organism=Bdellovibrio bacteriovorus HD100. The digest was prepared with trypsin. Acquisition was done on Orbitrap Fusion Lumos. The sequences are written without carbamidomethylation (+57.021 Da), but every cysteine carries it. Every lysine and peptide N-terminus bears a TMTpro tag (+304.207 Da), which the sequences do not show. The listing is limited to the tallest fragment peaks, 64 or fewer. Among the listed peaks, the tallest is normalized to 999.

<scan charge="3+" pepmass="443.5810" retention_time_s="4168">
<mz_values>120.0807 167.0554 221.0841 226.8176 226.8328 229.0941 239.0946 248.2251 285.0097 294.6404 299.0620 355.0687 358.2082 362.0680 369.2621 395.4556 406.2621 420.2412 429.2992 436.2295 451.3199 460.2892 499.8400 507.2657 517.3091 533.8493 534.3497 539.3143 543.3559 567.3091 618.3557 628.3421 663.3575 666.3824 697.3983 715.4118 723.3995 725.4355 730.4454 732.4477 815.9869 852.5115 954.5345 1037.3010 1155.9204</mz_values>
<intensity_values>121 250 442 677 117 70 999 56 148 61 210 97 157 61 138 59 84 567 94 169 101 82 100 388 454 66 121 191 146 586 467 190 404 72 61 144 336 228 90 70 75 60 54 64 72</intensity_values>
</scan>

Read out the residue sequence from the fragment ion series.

From precursor m/z 443.5810 and charge 3+, the neutral mass comes to 1327.721 Da.

y ions read from the C-terminal end; the starting point is water plus a proton (19.018):
y(n) 436.2295: +417.2117 = a gap of unknown composition
y(n) 507.2657: +71.0362 = A
y(n) 663.3575: +156.0918 = a gap (could be R, or G + V, in either order)
Intact peptide (MH+) less the final y ion: 665.37 = a gap of unknown composition

b ladder from the N-terminus, baseline proton = 1.007:
b1 420.2412: +419.2339 = D with the terminal +304.21
b2 567.3091: +147.0679 = F
b3 666.3824: +99.0733 = V
b4 723.3995: +57.0171 = G

The complement of y 507.2657 lies 99.07 from b 723.3995: V

These singly charged ions give only part of the sequence: DFVGVA[gap 417.2117].

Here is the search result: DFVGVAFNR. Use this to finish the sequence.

Gap 417.2117 -> FNR (417.212)
Calculated mass 1327.721 Da; observed 1327.721 Da.

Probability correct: 0.99
Annotation:
immonium F	120.0807
b1	420.2412
y3	436.2295
y4	507.2657
a2	539.3143
b2	567.3091
y6	663.3575
b3	666.3824
b4	723.3995